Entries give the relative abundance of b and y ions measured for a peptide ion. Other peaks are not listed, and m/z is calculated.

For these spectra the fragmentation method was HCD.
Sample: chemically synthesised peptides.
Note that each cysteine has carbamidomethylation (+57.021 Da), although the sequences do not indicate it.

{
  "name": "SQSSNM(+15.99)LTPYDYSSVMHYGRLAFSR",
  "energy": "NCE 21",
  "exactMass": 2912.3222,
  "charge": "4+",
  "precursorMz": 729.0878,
  "MZ": [175.119, 216.098, 303.130, 390.162, 553.796, 558.612, 619.317, 651.240, 668.851, 683.660, 712.367, 717.342, 755.037, 755.883, 764.324, 804.049, 837.414, 842.063, 865.372, 871.074, 894.928, 900.084, 1024.986, 1075.510],
  "i": [25, 592, 90, 25, 43, 29, 97, 92, 58, 999, 140, 393, 50, 220, 91, 71, 114, 74, 125, 117, 126, 562, 802, 144],
  "assignment": ["y1", "b2", "b3", "b4", "y9²⁺", "y14³⁺", "y10²⁺", "b6", "y11²⁺", "y17³⁺", "y12²⁺", "y18³⁺", "y19³⁺", "y13²⁺", "b7", "y20³⁺", "y14²⁺", "y21³⁺", "b8", "y22³⁺", "y15²⁺", "y23³⁺", "y17²⁺", "y18²⁺"]
}

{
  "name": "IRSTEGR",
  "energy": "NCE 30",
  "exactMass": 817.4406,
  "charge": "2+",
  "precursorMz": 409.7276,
  "MZ": [175.119, 232.140, 270.192, 294.161, 353.186, 357.224, 361.183, 458.272, 462.231, 549.263, 587.315, 644.336],
  "i": [392, 995, 137, 17, 195, 49, 50, 89, 118, 999, 682, 272],
  "assignment": ["y1", "y2", "b2", "b5²⁺", "y6²⁺", "b3", "y3", "b4", "y4", "y5", "b5", "b6"]
}

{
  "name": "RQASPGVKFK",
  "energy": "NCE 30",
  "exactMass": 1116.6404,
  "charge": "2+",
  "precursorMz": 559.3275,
  "MZ": [147.113, 294.181, 422.276, 443.236, 486.275, 597.310, 675.419, 696.379, 824.474, 961.547, 971.542],
  "i": [329, 772, 192, 135, 907, 188, 55, 999, 859, 44, 171],
  "assignment": ["y1", "y2", "y3", "b4", "b9²⁺", "b6", "y6", "b7", "b8", "y9", "b9"]
}

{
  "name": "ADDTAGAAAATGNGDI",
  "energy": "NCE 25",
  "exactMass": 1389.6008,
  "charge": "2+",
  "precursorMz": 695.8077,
  "MZ": [132.102, 247.129, 302.098, 304.150, 403.146, 418.193, 474.183, 475.215, 531.205, 576.262, 602.242, 647.299, 673.279, 718.337, 744.316, 789.374, 815.353, 860.411, 916.401, 917.432, 1144.487],
  "i": [580, 178, 181, 190, 341, 127, 235, 300, 190, 999, 681, 662, 678, 643, 422, 649, 151, 110, 134, 283, 145],
  "assignment": ["y1", "y2", "b3", "y3", "b4", "y4", "b5", "y5", "b6", "y6", "b7", "y7", "b8", "y8", "b9", "y9", "b10", "y10", "b11", "y11", "b14"]
}

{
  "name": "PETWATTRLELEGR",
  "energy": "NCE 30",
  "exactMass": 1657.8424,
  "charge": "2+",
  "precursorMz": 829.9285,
  "MZ": [175.119, 227.103, 232.140, 328.150, 474.267, 585.267, 666.357, 716.394, 716.881, 1185.590, 1427.717, 1484.738],
  "i": [284, 370, 999, 326, 350, 57, 70, 134, 886, 272, 379, 50],
  "assignment": ["y1", "b2", "y2", "b3", "y4", "b5", "y11²⁺", "y6", "y12²⁺", "b10", "b12", "b13"]
}

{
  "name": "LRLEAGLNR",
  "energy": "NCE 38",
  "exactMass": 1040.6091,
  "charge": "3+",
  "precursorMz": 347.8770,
  "MZ": [135.600, 175.119, 201.627, 256.663, 270.192, 289.162, 383.277, 402.246, 459.267, 464.770, 512.319, 530.305, 583.356, 640.378, 659.347, 772.431],
  "i": [6, 739, 31, 22, 973, 925, 268, 357, 999, 40, 660, 319, 61, 144, 30, 11],
  "assignment": ["b2²⁺", "y1", "y3²⁺", "b4²⁺", "b2", "y2", "b3", "y3", "y4", "y8²⁺", "b4", "y5", "b5", "b6", "y6", "y7"]
}

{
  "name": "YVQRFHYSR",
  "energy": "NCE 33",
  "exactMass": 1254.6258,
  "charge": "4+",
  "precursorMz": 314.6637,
  "MZ": [175.119, 213.111, 262.151, 263.139, 281.640, 364.861, 425.214, 433.225, 497.254, 497.748, 562.273, 709.342],
  "i": [999, 25, 437, 87, 119, 29, 715, 145, 527, 298, 149, 160],
  "assignment": ["y1", "y3²⁺", "y2", "b2", "y4²⁺", "y8³⁺", "y3", "y6²⁺", "y7²⁺", "b7²⁺", "y4", "y5"]
}

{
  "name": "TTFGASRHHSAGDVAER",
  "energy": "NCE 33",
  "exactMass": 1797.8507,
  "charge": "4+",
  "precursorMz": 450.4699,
  "MZ": [175.119, 203.103, 304.162, 375.199, 441.217, 471.225, 474.267, 478.230, 483.903, 532.926, 539.755, 566.608, 589.294, 617.805, 646.315, 661.321, 663.303, 696.840, 717.353, 725.351, 798.885, 804.385],
  "i": [285, 201, 141, 493, 112, 144, 399, 164, 164, 320, 91, 85, 86, 69, 419, 155, 117, 110, 440, 999, 79, 435],
  "assignment": ["y1", "b2", "y2", "y3", "y12³⁺", "y9²⁺", "y4", "b5", "y14³⁺", "y15³⁺", "y10²⁺", "y16³⁺", "y5", "y11²⁺", "y6", "y12²⁺", "b13²⁺", "y13²⁺", "y7", "y14²⁺", "y15²⁺", "y8"]
}

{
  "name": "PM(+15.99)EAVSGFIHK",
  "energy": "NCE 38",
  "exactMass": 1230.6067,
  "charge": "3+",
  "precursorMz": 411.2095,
  "MZ": [147.113, 245.095, 272.666, 284.172, 301.176, 344.692, 374.138, 397.256, 445.175, 543.258, 544.244, 544.324, 601.346, 688.378],
  "i": [175, 594, 55, 721, 53, 27, 897, 161, 999, 20, 94, 76, 163, 169],
  "assignment": ["y1", "b2", "y4²⁺", "y2", "y5²⁺", "y6²⁺", "b3", "y3", "b4", "b10²⁺", "b5", "y4", "y5", "y6"]
}